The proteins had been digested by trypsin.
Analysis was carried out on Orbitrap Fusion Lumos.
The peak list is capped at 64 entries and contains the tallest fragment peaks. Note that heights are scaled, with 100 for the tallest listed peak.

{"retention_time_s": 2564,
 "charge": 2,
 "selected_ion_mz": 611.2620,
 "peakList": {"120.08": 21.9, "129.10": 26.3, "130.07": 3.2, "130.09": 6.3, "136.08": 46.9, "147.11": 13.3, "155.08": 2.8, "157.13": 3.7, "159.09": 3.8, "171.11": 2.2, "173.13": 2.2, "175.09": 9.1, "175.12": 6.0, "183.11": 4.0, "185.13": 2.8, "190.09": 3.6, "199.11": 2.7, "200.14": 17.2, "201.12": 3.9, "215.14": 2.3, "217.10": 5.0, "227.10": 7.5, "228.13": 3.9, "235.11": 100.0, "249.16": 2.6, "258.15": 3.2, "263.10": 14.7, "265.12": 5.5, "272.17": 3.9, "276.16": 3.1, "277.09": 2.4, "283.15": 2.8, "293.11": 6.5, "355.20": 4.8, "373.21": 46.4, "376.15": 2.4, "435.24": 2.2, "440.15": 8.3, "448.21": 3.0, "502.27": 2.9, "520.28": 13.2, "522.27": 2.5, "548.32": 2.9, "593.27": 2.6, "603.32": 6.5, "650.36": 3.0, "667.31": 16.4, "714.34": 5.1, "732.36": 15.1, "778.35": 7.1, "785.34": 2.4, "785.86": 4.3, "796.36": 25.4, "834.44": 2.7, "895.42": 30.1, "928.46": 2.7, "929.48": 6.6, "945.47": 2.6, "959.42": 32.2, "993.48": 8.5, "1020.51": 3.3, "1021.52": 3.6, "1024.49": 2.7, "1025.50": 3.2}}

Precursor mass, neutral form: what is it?
1220.509 Da = 2 × (m/z − 1.00728).

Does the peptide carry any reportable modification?
Yes. Modification(s): oxidation on M5.

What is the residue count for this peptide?
A total of 9 residues.

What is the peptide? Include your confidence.
1) DFYEM[Oxidation]FPEK: 99%

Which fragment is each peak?
147.11	y1
276.16	y2
373.21	y3
520.28	y4
667.31	y5
796.36	y6
959.42	y7
263.10	b2
129.10	y1-H2O
130.09	y1-NH3
258.15	y2-H2O
355.20	y3-H2O
502.27	y4-H2O
603.32	y5-CH4SO
732.36	y6-CH4SO
778.35	y6-H2O
895.42	y7-CH4SO
235.11	a2
199.11	internal-PE-CO
227.10	internal-PE
265.12	internal-YE-CO
277.09	internal-EM[Oxidation]
293.11	internal-YE
440.15	internal-YEM[Oxidation]
120.08	immonium F
136.08	immonium Y

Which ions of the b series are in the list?
b2.

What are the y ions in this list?
y1, y2, y3, y4, y5, y6 and y7.

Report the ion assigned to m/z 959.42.
The ion observed at m/z 959.42 is y7. It represents the last 7 residues (YEMFPEK), charge 1+.

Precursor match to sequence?
Calculation gives m/z 611.2603, hence an error of +2.8 ppm.